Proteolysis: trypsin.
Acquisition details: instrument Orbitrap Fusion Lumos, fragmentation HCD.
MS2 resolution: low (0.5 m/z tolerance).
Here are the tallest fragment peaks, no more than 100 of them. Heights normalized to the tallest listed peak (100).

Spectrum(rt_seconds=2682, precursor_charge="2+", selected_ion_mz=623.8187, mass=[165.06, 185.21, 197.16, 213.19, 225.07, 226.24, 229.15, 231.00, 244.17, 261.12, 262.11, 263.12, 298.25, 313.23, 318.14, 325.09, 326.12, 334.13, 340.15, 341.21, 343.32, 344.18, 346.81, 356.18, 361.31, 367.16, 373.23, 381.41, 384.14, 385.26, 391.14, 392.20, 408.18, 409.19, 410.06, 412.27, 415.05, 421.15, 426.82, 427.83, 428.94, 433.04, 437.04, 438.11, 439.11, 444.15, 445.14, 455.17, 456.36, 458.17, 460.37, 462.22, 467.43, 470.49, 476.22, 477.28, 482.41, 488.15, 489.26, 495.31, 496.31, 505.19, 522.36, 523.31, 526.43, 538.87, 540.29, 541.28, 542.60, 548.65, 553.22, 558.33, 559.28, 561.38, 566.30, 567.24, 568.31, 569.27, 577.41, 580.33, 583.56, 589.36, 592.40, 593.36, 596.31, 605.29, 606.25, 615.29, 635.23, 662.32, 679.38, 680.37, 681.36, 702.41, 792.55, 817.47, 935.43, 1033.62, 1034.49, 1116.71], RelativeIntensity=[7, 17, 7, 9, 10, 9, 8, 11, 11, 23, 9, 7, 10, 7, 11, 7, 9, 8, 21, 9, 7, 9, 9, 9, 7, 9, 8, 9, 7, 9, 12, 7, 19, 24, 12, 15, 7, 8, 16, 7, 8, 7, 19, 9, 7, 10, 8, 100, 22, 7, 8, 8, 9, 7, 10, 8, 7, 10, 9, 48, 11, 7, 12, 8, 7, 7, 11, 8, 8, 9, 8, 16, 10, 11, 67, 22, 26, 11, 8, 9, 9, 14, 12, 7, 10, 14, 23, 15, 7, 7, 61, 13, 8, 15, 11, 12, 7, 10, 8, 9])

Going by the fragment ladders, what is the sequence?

With m/z 623.8187 and charge 2+, the precursor has a neutral mass of 1245.623 Da.

y-ion ladder, read starting at the C-terminus, from H2O plus a proton (19.018):
y2 261.12: +242.10 = perhaps E + L/I, or K/Q + N (order unknown)
y3 408.18: +147.06 = F
y4 495.31: +87.13 = S
y5 566.30: +70.99 = A
y6 679.38: +113.08 = L/I
y7 792.55: +113.17 = L/I
Gap from the last y ion to MH+: 454.08 = a gap (residues unknown)

We read the b series from the N-terminus, starting from a proton (1.007):
b2 225.07: +224.06 = perhaps H + S (order unknown)
b3 340.15: +115.08 = D
b4 455.17: +115.02 = D
b6 681.36: +226.19 = perhaps E + P, or L/I + L/I (order unknown)

These singly charged ions give only part of the sequence: {224.06}DDLLASF{242.10}. Leu and Ile weigh the same, so both are written L.

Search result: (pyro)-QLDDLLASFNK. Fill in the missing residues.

224.06: (pyro)-QL, 224.116 by calculation
242.10: NK, 242.138 by calculation
Its calculated mass is 1245.624 Da, and the precursor gives 1245.623.

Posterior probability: 0.99
Peak identities:
- 197.16: a2
- 225.07: b2
- 244.17: y2-NH3
- 261.12: y2
- 340.15: b3
- 408.18: y3
- 455.17: b4
- 456.36: b4 M+1
- 495.31: y4
- 496.31: y4 M+1
- 566.30: y5
- 567.24: y5 M+1
- 568.31: b5 or y10^2+
- 662.32: y6-NH3
- 679.38: y6
- 680.37: y6 M+1
- 681.36: b6
- 792.55: y7